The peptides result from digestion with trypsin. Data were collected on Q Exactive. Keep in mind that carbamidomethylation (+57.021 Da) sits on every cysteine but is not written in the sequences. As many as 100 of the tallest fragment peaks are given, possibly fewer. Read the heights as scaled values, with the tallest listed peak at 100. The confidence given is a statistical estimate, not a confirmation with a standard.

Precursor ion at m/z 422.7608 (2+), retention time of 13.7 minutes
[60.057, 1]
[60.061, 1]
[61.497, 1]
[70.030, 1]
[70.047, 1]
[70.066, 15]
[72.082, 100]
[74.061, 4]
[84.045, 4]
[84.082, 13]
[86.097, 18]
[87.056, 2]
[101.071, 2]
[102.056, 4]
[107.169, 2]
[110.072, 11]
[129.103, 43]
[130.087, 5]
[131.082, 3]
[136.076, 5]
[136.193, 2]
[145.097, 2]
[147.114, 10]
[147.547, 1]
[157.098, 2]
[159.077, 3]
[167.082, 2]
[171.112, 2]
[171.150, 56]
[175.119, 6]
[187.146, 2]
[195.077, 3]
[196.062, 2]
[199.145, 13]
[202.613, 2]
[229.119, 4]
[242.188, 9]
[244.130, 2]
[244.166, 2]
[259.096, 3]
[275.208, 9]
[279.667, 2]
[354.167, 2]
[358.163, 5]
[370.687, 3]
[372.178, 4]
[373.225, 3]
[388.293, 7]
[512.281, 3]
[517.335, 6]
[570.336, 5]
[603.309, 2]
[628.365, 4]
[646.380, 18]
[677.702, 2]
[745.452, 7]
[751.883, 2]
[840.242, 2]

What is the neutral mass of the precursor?
In daltons, 843.507, from (m/z − 1.00728) × 2.

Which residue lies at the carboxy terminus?
Lysine, i.e. K.

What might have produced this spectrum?
VVEELKK 0.99

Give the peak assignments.
imm V 72.082, imm E-H2O 84.045, imm K-NH3 84.082, imm L/I 86.097, imm E 102.056, y1-H2O 129.103, y1-NH3 130.087, y1 147.114, a2 171.150, b2 199.145, int VE 229.119, int LK 242.188, int EE 259.096, y2 275.208, int EEL-H2O 354.167, int VEE 358.163, int EEL 372.178, y6(2+) 373.225, y3 388.293, y4 517.335, y5-H2O 628.365, y5 646.380, y6 745.452

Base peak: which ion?
The peak at m/z 72.082 comes from imm V, that is, the immonium ion of valine.

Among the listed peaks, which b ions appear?
b2.

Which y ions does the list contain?
y1, y2, y3, y4, y5 and y6.